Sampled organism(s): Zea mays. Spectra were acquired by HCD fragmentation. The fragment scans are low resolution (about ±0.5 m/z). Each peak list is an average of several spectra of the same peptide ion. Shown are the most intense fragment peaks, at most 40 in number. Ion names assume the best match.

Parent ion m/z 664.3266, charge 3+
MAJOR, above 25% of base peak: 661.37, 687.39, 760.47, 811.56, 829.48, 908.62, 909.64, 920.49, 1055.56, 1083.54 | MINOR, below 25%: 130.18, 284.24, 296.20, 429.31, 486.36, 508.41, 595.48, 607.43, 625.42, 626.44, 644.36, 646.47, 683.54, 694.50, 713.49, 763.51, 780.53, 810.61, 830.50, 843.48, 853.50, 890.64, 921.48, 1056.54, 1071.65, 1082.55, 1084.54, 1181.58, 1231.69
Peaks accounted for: 130.18 = y1-NH3+, 284.24 = y2+, 595.48 = y5-H2O+, 607.43 = y10-H2O++, 644.36 = b6-NH3+, 661.37 = b6+, 694.50 = y6-H2O+, 760.47 = b7+, 811.56 = y7+, 908.62 = y8+, 909.64 = y8+ 13C, 920.49 = b8+, 921.48 = b8+ 13C, 1071.65 = y9+, 1083.54 = b9+, 1084.54 = b9+ 13C, 1231.69 = y10+
Peptide call: SRDNSTVC[Carbamidomethyl]YPVVETVHK, 90%
Modifications: carbamidomethylation on C8
Calculated monoisotopic mass: 1989.9578 Da